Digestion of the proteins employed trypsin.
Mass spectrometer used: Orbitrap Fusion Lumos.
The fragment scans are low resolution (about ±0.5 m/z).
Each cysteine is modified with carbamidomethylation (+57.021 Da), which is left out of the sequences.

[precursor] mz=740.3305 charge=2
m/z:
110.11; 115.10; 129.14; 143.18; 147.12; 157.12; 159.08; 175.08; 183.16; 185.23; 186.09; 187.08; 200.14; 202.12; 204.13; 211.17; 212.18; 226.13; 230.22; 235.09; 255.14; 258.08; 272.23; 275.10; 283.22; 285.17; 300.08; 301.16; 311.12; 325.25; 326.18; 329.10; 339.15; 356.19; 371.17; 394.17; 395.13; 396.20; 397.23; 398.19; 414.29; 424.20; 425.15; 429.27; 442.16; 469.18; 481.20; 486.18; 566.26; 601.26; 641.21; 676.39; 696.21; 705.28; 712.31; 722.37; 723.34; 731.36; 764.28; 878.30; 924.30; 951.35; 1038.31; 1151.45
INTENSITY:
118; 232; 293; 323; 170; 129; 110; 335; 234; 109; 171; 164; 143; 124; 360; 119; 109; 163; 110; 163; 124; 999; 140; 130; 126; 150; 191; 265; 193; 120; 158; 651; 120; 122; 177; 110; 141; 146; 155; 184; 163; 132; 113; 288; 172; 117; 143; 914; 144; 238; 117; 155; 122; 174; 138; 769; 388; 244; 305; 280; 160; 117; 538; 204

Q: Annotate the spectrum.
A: 147.12 = y1+ +K | 204.13 = y2+ +G | 429.27 = y4+ +PQ | 486.18 = y5+ +G | 601.26 = y6+ +D | 764.28 = y7+ +Y | 878.30 = y8+ +N | 1038.31 = y9+ +C | 1151.45 = y10+ +L | 143.18 = b2+ +AA | 258.08 = b3+ +D | 329.10 = b4+ +A | 442.16 = b5+ +L | 129.14 = y1-H2O+ | 186.09 = y2-H2O+ | 469.18 = y5-NH3+ | 311.12 = b4-H2O+ | 424.20 = b5-H2O+ | 115.10 = a2+ | 301.16 = a4+ | 731.36 = p-H2O++

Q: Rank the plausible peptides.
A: AADALCNYDGPQGK
P(correct): 0.99

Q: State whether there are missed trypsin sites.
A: Missed cleavages: none.

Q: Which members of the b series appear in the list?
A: b2, b3, b4 and b5.